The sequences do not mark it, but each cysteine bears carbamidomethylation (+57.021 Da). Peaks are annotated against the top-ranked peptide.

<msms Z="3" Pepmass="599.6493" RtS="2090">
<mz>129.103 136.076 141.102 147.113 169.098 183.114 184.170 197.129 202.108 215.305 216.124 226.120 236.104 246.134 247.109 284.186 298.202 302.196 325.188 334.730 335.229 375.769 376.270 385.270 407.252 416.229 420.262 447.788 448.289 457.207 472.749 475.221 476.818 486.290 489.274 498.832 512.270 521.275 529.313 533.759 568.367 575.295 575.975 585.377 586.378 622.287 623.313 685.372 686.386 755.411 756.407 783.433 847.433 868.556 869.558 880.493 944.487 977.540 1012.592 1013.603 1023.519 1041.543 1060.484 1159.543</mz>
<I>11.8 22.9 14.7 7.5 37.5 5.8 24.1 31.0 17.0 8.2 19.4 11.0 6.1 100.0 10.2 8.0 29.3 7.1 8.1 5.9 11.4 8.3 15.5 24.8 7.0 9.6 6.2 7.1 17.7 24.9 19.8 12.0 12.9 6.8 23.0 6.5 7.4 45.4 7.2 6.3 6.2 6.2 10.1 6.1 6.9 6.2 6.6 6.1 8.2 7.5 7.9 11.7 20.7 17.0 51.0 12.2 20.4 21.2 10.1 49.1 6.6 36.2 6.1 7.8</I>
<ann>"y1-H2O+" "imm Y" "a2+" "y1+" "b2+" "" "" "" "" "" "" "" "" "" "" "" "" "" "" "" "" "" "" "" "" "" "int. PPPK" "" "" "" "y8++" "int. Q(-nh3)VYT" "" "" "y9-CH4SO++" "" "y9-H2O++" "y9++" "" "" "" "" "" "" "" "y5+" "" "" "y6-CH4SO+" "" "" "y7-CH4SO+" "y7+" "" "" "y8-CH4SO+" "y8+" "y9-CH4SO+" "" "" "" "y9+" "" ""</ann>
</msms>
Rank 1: APQ(-nh3)VYTIPPPKEQM(ox)AK
Confidence in the match: less likely

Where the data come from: Sample: Mus musculus. The proteins had been digested by trypsin. Recorded with HCD fragmentation (instrument: Q Exactive HF).